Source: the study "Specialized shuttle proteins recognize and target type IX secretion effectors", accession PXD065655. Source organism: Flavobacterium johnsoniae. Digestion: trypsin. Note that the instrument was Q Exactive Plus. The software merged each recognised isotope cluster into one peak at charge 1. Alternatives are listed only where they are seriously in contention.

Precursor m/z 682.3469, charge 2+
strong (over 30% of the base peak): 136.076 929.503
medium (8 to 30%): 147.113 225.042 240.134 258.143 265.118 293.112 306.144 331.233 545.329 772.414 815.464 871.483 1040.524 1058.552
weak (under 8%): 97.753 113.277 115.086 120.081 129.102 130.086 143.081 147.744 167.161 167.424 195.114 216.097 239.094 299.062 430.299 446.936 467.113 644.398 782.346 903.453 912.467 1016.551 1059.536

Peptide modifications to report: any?
None to report.

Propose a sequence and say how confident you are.
AAYENGNVDVAIK
Probability correct: 99%

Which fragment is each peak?
115.086 is a2, 129.102 is y1-H2O, 130.086 is y1-NH3, 136.076 is immonium Y, 143.081 is b2, 147.113 is y1, 265.118 is int. YE-CO, 293.112 is int. YE, 306.144 is b3, 331.233 is y3, 430.299 is y4, 545.329 is y5, 644.398 is y6, 815.464 is y8, 929.503 is y9, 1058.552 is y10

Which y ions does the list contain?
y1, y3, y4, y5, y6, y8, y9 and y10.

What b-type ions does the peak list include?
b2 and b3.